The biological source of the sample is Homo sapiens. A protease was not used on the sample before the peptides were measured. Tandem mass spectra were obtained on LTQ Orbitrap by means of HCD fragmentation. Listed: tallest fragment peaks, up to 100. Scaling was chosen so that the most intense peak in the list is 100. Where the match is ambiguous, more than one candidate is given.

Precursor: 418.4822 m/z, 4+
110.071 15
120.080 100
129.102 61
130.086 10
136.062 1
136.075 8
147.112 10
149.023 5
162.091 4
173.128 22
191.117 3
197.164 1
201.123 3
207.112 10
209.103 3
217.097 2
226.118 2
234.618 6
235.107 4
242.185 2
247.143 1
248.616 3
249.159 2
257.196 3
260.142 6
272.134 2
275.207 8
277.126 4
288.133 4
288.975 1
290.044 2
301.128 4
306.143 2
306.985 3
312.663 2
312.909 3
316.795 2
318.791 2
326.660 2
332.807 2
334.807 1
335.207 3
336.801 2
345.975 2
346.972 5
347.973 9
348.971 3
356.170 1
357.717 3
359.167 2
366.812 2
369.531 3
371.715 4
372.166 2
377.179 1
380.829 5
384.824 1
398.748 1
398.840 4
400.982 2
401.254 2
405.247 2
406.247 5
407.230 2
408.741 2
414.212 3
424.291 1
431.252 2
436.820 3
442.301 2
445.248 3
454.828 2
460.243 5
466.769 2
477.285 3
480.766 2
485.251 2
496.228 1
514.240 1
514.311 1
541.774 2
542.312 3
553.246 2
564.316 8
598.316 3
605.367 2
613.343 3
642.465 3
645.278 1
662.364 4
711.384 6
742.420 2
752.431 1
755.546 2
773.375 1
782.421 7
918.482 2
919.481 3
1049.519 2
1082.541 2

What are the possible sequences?
1. FSLKLYHAFSAMKK (99%)

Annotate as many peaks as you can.
* 147.112 = y1
* 275.207 = y2
* 406.247 = y3
* 477.285 = y4
* 564.316 = y5
* 711.384 = y6
* 782.421 = y7
* 919.481 = y8
* 460.243 = y8++
* 1082.541 = y9
* 541.774 = y9++
* 598.316 = y10++
* 662.364 = y11++
* 235.107 = b2
* 752.431 = b6
* 445.248 = b7++
* 480.766 = b8++
* 129.102 = y1-H2O
* 130.086 = y1-NH3
* 257.196 = y2-H2O
* 217.097 = b2-H2O
* 207.112 = a2
* 173.128 = internal SL-CO
* 201.123 = internal SL
* 209.103 = internal HA
* 242.185 = internal LK
* 260.142 = internal MK
* 288.133 = internal AFS-H2O
* 301.128 = internal YH
* 306.143 = internal AFS
* 356.170 = internal HAF
* 372.166 = internal YHA
* 377.179 = internal AFSA
* 405.247 = internal KLY
* 414.212 = internal LYH
* 442.301 = internal SLKL
* 485.251 = internal LYHA
* 110.071 = Imm-H
* 120.080 = Imm-F
* 136.075 = Imm-Y

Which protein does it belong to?
Plasma protease C1 inhibitor (SERPING1, P05155), residues 149 to 162.

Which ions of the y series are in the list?
y1, y2, y3, y4, y5, y6, y7, y8, y9, y10 and y11.

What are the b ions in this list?
b2, b6, b7 and b8.